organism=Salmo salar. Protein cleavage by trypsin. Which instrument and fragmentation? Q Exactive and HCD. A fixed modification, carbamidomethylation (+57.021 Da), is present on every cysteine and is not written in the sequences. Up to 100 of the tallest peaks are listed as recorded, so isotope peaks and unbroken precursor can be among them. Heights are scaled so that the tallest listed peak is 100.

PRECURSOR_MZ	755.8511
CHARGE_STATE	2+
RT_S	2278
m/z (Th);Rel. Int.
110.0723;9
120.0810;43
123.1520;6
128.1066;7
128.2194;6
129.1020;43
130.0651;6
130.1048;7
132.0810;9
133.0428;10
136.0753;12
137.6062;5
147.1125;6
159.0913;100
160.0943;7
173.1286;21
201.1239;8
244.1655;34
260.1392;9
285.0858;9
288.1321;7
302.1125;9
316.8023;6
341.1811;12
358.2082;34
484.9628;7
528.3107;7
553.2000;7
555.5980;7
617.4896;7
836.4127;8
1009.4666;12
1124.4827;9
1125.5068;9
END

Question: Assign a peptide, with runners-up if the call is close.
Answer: VTWDSSFCAVNPK - very strong, 99%

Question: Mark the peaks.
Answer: 120.0810 [immonium F], 129.1020 [y1-H2O+], 130.1048 [y1-H2O+ iso1], 133.0428 [immonium C(cam)], 147.1125 [y1+], 159.0913 [immonium W], 160.0943 [immonium W iso1], 173.1286 [a2+], 201.1239 [b2+], 244.1655 [y2+], 260.1392 [TW-CO internal], 288.1321 [TW internal], 302.1125 [WD internal], 341.1811 [y3-NH3+], 358.2082 [y3+], 528.3107 [y5+], 1009.4666 [y9+], 1124.4827 [y10+]

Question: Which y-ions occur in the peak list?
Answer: y1, y2, y3, y5, y9 and y10.

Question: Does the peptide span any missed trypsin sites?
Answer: No site was missed.

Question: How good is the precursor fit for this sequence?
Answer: Against the calculated m/z of 755.8534, the error is -3.0 ppm.